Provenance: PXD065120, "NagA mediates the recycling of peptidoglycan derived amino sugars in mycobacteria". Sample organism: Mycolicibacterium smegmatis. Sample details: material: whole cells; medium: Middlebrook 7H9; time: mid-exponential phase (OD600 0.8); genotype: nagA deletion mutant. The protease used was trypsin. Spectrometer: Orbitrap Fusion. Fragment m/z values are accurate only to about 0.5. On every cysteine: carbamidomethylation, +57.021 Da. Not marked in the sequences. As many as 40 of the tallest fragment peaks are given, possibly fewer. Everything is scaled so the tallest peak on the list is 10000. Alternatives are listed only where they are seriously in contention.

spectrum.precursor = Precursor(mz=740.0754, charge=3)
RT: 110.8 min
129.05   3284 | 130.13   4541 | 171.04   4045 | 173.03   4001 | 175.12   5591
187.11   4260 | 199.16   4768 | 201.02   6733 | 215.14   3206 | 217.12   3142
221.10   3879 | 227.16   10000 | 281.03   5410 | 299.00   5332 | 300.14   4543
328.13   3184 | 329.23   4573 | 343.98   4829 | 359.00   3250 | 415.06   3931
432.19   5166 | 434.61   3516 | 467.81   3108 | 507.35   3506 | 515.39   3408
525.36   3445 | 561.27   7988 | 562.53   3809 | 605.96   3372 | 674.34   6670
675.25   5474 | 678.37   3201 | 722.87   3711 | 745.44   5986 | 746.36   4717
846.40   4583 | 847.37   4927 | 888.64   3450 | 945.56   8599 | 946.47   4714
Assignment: LLTPAPFFDATVVTAIESGLR 99%
Mods: none
Formula: C103H164N24O30
Theoretical neutral mass: 2217.2045 Da
Bonds covered: 9 of 20
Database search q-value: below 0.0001
Protein match: Probable cytosol aminopeptidase (pepA, A0R069)
Protein positions: 52-72
Neutral mass: 2217.204 Da
Residues whose order the peaks leave open: P4-V12, S18-L20
Ion assignments: 175.12 y1; 199.16 a2; 227.16 b2; 328.13 b3; 432.19 y4; 561.27 y5; 674.34 y6; 745.44 y7; 846.40 y8; 945.56 y9; 946.47 y9 iso1